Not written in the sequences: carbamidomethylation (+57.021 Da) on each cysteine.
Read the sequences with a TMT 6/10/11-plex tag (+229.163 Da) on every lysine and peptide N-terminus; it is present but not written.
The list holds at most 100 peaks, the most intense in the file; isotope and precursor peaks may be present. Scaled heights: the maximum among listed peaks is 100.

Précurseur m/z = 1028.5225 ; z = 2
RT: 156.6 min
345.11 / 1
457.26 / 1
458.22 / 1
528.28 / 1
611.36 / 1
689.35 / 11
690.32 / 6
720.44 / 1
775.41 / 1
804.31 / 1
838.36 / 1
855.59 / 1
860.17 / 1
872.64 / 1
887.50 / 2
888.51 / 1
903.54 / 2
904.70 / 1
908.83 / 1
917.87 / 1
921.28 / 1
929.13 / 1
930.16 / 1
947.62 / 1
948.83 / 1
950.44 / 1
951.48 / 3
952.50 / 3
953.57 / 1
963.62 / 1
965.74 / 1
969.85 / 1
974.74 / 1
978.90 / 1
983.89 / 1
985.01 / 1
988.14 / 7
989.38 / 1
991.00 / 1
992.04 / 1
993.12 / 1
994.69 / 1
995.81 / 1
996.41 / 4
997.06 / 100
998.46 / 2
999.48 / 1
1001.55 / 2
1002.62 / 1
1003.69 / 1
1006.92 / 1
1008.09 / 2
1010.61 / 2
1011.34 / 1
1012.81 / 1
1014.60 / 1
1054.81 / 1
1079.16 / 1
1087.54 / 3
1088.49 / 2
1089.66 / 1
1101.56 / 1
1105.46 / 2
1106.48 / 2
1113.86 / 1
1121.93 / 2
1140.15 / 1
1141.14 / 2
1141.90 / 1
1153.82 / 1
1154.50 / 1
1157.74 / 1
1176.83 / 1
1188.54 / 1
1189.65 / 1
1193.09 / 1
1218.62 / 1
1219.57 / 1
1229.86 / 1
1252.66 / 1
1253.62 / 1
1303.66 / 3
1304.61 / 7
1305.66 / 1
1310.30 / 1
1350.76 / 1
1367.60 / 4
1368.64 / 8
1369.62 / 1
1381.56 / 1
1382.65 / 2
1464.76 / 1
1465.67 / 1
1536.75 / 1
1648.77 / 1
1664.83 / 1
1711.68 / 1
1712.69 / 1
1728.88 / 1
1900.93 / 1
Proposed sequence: VQAM(+15.99)YIW(+15.99)VDGTGEGLR
Match probability: 40%
Close rivals: something unlisted, 60%
Observed mass: 2055.030 Da
Fragment assignments: 689.35 -> y7, 690.32 -> y7 isotope, 951.48 -> b6, 1087.54 -> y10-H2O, 1367.60 -> b9

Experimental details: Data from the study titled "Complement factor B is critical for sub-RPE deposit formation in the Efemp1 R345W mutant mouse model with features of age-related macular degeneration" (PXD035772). Species: Mus musculus. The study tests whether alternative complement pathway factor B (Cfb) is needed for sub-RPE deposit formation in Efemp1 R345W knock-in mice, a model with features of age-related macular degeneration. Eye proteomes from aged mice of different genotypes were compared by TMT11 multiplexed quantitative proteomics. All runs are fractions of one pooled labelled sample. Proteins were subjected to digestion with trypsin. Instrument = Orbitrap Fusion Lumos; fragmentation = CID. Fragment masses are of low resolution, good to about 0.5 m/z.